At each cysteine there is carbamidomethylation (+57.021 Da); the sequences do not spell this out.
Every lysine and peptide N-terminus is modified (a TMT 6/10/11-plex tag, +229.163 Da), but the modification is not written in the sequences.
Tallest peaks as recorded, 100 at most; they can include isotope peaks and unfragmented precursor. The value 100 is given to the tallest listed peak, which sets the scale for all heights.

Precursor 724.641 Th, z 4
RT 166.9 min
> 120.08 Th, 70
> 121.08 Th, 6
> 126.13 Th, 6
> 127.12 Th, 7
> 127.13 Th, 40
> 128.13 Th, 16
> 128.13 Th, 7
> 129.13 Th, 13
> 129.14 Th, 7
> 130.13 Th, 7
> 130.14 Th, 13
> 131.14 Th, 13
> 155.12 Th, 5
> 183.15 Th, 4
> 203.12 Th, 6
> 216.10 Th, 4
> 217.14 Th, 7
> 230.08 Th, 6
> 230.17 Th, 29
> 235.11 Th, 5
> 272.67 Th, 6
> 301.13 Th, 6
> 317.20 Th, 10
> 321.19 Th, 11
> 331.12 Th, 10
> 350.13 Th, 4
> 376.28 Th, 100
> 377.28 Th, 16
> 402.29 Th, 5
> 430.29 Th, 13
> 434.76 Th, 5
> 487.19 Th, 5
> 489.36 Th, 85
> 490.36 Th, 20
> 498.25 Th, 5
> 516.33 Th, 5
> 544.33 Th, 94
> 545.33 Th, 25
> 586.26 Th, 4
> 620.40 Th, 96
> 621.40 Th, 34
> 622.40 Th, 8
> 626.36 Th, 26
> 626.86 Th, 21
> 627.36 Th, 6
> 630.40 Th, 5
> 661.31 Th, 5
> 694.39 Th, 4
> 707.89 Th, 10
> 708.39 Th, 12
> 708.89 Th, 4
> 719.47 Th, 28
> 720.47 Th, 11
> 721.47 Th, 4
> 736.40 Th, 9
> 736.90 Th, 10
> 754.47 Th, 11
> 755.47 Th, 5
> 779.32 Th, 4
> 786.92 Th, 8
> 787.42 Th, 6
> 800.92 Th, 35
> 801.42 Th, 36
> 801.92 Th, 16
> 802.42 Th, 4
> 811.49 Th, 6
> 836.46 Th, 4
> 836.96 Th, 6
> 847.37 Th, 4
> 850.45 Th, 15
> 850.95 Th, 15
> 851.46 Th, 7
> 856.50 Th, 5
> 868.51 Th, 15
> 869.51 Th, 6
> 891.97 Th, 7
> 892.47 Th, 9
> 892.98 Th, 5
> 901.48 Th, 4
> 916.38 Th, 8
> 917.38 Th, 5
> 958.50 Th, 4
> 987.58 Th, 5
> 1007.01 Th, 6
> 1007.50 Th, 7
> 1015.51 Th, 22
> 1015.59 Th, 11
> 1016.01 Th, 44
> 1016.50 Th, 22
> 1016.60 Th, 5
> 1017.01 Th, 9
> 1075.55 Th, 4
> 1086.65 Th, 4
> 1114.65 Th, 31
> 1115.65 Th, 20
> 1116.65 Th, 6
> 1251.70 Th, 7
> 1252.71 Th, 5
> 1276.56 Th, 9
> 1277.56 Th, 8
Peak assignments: 376.28 y1, 620.40 y3, 544.33 b3, 489.36 y2, 120.08 immonium F, 1016.01 b17^2 iso1, 127.13 tag reporter, 801.42 b13^2 iso1, 800.92 b13^2, 621.40 y3 iso1, 1114.65 b9, 230.17 tag ion, 719.47 y4, 626.36 b10^2, 545.33 b3 iso1, 1015.51 b17^2, 626.86 b10^2 iso1, 490.36 y2 iso1, 1115.65 b9 iso1, 377.28 y1 iso1, 128.13 tag reporter, 801.92 b13^2 iso2, 850.95 b14^2 iso1, 850.45 b14^2, 868.51 b7, 430.29 b2, 130.14 tag reporter, 129.13 tag reporter, 131.14 tag reporter, 708.39 b11^2 iso1, 720.47 y4 iso1, 754.47 b5, 707.89 b11^2, 317.20 b1, 736.90 b12^2 iso1, 331.12 TND internal, 736.40 b12^2, 892.47 b15-H2O^2 iso1, 622.40 y3 iso2, 1251.70 b10, 891.97 b15-H2O^2, 130.13 tag reporter, 127.12 tag reporter, 129.14 tag reporter, 851.46 b14^2 iso2, 128.13 tag reporter, 1007.50 b17-NH3^2 iso1, 121.08 immonium F iso1, 869.51 b7 iso1, 627.36 b10^2 iso2, 301.13 HY internal, 811.49 b6, 1116.65 b9 iso2, 1007.01 b17-NH3^2, 230.08 ND internal, 126.13 tag reporter, 1252.71 b10 iso1, 487.19 HYGE internal, 516.33 a3, 755.47 b5 iso1, 402.29 a2, 892.98 b15-H2O^2 iso2, 350.13 YGE internal, 216.10 TN internal, 1086.65 a9, 802.42 b13^2 iso3, 708.89 b11^2 iso2, 721.47 y4 iso2
First choice: SINPLGGFVHYGEVTNDFVMLK
Posterior probability: 99%
Mods: only the fixed ones
Elemental formula: C128[13C]8H209N29[15N]2O36S
Explained intensity: 86%
Cleavages seen: 17 of 21
Source protein: Large ribosomal subunit protein uL3 (RPL3, P39023)
Organism: Homo sapiens
Neutral mass: 2894.535 Da
Stretches of unproven order: P4-L5, F8-V9, T15-D17

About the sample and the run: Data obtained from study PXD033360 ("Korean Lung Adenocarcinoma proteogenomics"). The sample comes from Homo sapiens. Sample conditions: material: lung tissue; clinical group: never-smoker lung adenocarcinoma without EGFR or ALK alteration; extract: tryptic peptides, high-pH reversed-phase fraction, global proteome; fraction: 10. The protease used was trypsin. The measurements used Q Exactive as the mass spectrometer and HCD for fragmentation.